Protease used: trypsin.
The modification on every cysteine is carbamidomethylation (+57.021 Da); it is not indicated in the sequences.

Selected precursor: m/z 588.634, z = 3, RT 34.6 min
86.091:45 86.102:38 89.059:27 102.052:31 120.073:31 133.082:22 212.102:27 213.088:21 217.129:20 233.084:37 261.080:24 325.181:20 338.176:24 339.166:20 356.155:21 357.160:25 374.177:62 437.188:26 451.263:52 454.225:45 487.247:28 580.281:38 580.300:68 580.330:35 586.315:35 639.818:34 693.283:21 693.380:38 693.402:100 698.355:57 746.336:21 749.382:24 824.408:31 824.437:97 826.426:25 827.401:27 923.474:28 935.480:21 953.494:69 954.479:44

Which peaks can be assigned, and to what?
y5 at 693.40; y6 at 824.44; y7 at 953.49; y4 at 580.30; b3 at 374.18; b6 at 698.36; y3 at 451.26; y2 at 338.18; y7-18 at 935.48

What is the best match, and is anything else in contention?
EMLIPNLEMLELYR
Est. probability: 99%

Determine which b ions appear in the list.
b3 and b6.

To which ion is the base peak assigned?
m/z 693.402 is identified as y5, representing the last 5 residues (LELYR), charge 1+.

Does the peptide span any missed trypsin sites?
It has none.